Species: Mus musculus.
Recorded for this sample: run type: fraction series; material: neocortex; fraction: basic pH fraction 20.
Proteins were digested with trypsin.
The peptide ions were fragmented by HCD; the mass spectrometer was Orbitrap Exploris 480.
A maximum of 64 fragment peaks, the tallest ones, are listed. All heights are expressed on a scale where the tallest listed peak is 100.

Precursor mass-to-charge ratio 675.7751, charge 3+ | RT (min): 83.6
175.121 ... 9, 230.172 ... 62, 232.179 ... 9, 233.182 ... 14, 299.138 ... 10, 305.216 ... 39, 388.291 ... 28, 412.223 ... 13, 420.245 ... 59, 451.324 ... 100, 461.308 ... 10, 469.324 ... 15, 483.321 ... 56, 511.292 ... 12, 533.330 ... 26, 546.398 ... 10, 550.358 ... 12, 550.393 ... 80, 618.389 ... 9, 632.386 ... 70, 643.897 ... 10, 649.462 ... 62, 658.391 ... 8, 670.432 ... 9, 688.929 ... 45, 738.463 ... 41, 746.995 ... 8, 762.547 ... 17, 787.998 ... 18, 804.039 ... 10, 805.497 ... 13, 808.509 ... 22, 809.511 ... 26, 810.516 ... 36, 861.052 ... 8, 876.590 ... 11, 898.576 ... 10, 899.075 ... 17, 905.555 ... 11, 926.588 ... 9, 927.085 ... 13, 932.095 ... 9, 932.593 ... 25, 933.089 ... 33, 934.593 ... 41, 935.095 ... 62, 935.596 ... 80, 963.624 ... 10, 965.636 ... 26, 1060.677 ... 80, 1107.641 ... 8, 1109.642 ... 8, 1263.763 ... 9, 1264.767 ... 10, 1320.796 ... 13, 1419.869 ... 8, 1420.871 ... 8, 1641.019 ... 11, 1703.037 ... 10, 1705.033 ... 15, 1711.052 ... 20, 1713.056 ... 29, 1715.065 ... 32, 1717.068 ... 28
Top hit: [+304.2071]-DLK[+304.2071]PSNIVVK[+304.2071]
Reliability: 0.99
PTMs: a TMTpro tag on the N-terminus, a TMTpro tag on K3 and a TMTpro tag on K10; Elemental formula: C74[13C]21H164N16[15N]6O24; Share of listed intensity explained: 50%; Cleavages seen: 9 of 9; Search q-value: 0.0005; Order not fixed by the main ion series: none
Fragment annotation: y(1)+ +K[+304.2071] at 451.324; y(2)+ +V at 550.393; y(3)+ +V at 649.462; y(4)+ +I at 762.547; y(5)+ +N at 876.590; y(6)+ +S at 963.624; y(7)+ +P at 1060.677; y(8)++ +K[+304.2071] at 746.995; b(1)+ +[+304.2071]-D at 420.245; b(2)+ +L at 533.330; b(3)+ +K[+304.2071] at 965.636; b(3)++ at 483.321; b(6)+ +PSN at 1263.763; b(6)++ at 632.386; b(7)++ +I at 688.929; b(8)++ +V at 738.463; b(9)++ +V at 787.998; int PSN at 299.138; int PSNI at 412.223; int PSNIV at 511.292; int LK[+304.2071] at 546.398; intact tag at 305.216; b(6)+ M+1 at 1264.767